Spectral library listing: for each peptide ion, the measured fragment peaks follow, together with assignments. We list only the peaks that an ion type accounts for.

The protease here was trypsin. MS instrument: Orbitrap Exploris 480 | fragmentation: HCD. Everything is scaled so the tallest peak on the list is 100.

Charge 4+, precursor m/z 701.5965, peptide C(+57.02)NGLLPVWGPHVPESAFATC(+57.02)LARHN
120.081 100 imm. F
133.043 65 a1
133.061 10 y1
143.118 15 GL-CO internal
159.092 31 imm. W
169.133 35 PV-CO internal
171.113 13 GL internal
197.128 24 PV internal
235.119 16 PH internal
258.054 22 b2-NH3
270.120 13 y2
275.081 37 b2
285.155 19 NGL internal
315.076 21 b3-NH3
332.102 76 b3
385.690 11 y6++
391.208 15 GPHV internal
417.191 22 a4
428.159 19 b4-NH3
436.214 18 y7++
440.229 11 PVWG internal
445.186 28 b4
471.731 11 y8++
497.258 27 y4
541.242 9 b5-NH3
558.271 12 b5
610.343 27 y5
674.342 20 PVWGPH internal
683.996 15 y18+++
737.348 36 y13++
749.370 48 y20+++
770.372 42 y6
787.064 12 y21+++
787.395 22 y21+++ 13C
871.420 55 y7
903.938 14 y16++
932.448 19 y17++
942.456 40 y8
1025.490 22 y18++
1089.527 17 y9
1115.041 9 y20-NH3++
1123.548 37 y20++
1456.668 10 y13-NH3
1473.689 48 y13
Match probability: 99%